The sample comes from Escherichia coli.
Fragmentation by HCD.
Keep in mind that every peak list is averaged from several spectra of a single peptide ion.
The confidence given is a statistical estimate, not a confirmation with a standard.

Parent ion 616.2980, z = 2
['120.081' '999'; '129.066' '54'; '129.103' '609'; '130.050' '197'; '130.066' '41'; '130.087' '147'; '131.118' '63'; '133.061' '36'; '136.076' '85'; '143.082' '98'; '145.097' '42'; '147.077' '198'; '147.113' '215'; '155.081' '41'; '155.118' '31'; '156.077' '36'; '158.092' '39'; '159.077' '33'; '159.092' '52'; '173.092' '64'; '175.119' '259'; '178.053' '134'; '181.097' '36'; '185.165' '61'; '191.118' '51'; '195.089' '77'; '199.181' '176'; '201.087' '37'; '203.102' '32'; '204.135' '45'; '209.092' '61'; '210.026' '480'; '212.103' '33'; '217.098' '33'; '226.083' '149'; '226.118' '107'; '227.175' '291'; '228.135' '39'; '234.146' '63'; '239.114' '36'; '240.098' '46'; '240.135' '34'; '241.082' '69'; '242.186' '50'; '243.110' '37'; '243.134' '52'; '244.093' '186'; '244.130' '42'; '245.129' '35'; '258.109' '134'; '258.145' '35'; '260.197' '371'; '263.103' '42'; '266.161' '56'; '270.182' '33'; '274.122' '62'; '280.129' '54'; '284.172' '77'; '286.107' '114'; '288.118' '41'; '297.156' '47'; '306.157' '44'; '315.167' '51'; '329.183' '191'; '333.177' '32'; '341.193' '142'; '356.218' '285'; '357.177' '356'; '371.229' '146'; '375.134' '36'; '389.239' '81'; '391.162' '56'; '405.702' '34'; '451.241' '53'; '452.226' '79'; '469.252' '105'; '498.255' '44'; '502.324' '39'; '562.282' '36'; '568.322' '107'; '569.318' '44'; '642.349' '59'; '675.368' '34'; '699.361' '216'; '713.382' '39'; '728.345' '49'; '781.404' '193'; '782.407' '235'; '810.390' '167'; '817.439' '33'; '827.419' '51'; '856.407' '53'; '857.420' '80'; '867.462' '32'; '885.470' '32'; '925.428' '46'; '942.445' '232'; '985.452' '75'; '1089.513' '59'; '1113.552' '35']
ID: AAFN[Deamidated]QMVQGHK, probability 0.99
Bond coverage: 9 of 10
Order not fixed by the main ion series: none
Fragment annotation:
| m/z | ion |
|---|---|
| 147.113 | y1 |
| 284.172 | y2 |
| 341.193 | y3 |
| 469.252 | y4 |
| 568.322 | y5 |
| 699.361 | y6 |
| 827.419 | y7 |
| 942.445 | y8 |
| 1089.513 | y9 |
| 143.082 | b2 |
| 129.103 | y1-18 |
| 130.087 | y1-17 |
| 266.161 | y2-18 |
| 451.241 | y4-18 |
| 452.226 | y4-17 |
| 810.390 | y7-17 |
| 405.702 | y7-17^2+ |
| 925.428 | y8-17 |
| 375.134 | int. N[Deamidated]QM |
| 391.162 | int. FN[Deamidated]Q |
| 120.081 | F immonium |
| 569.318 | y5 13C |